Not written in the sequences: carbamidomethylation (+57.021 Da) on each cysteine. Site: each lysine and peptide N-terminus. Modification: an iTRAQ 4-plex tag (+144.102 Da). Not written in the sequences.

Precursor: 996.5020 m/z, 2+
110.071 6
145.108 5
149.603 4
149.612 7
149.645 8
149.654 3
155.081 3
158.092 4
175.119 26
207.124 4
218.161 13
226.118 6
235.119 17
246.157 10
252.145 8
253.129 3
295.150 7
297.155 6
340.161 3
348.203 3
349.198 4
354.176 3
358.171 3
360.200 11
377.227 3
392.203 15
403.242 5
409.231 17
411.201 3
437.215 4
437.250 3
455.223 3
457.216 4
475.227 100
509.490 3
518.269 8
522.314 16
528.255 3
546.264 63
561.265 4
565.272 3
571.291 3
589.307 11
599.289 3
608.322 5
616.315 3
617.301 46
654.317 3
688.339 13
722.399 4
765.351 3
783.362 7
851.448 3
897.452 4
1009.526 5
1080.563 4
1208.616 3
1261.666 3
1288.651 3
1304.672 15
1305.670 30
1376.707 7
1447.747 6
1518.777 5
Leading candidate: TGGDAAAPGAAGTQAELPHR
Assignment confidence: very strong, 99%
Mass error: -2.4 ppm
Intensity explained: 73%
Cleavages seen: 10 of 19
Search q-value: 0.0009
From protein: Protein ERGIC-53 (Lman1, Q9D0F3)
Protein positions: 33-52
Peptide ends: one end was not made by the enzyme
Marked peaks:
- immonium H, 110.07
- cleaved tag, 145.11
- PG internal, 155.08
- y1-NH3, 158.09
- y1, 175.12
- PH-CO internal, 207.12
- a1, 218.16
- APG internal, 226.12
- PH internal, 235.12
- b1, 246.16
- y2-NH3, 295.15
- AAPG internal, 297.16
- LPH internal, 348.20
- PGAAG internal, 354.18
- AGTQ internal, 358.17
- b3, 360.20
- y3-NH3, 392.20
- y3, 409.23
- PGAAGT internal, 455.22
- b4-H2O, 457.22
- b4, 475.23
- a5, 518.27
- y4, 522.31
- b5-H2O, 528.26
- b5, 546.26
- a6, 589.31
- b6-H2O, 599.29
- b6, 617.30
- b7, 688.34
- y6, 722.40
- y13, 1304.67

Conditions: Species of origin: Mus musculus. Proteins were digested with trypsin. Instrument of acquisition: Q Exactive.